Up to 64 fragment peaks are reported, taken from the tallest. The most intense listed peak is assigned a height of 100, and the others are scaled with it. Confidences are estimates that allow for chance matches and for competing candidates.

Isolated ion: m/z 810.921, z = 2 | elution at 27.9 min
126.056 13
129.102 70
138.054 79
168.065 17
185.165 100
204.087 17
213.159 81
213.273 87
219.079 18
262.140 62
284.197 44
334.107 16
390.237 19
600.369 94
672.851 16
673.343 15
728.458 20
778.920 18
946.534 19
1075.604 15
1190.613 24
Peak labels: 129.102 -> y_1-H2O | 185.165 -> a_2 | 213.159 -> b_2 | 219.079 -> internal AM(ox) | 262.140 -> y_2 | 284.197 -> b_3 | 334.107 -> internal AM(ox)D | 390.237 -> y_3 | 600.369 -> y_5 | 728.458 -> y_6 | 778.920 -> precursor-CH4SO²⁺ | 946.534 -> y_8 | 1190.613 -> y_10
Ranking: {"VLAM(ox)DESMKPIKDK": "99%"}
Mods: oxidation on M4 | Chemical formula: C69H121N17O23S2 | Theoretical neutral mass: 1619.8263 Da | Share of listed intensity explained: 69% | Bonds covered: 8 of 13 | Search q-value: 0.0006 | Organism: Dreissena polymorpha | Measured neutral mass: 1619.827 Da | Order taken from the database: V1-L2, D5-E6, S7-M8, P10-I11, D13-K14

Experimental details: Sample: Dreissena polymorpha. Peptides were produced with trypsin as the protease. Spectra were acquired on Q Exactive HF.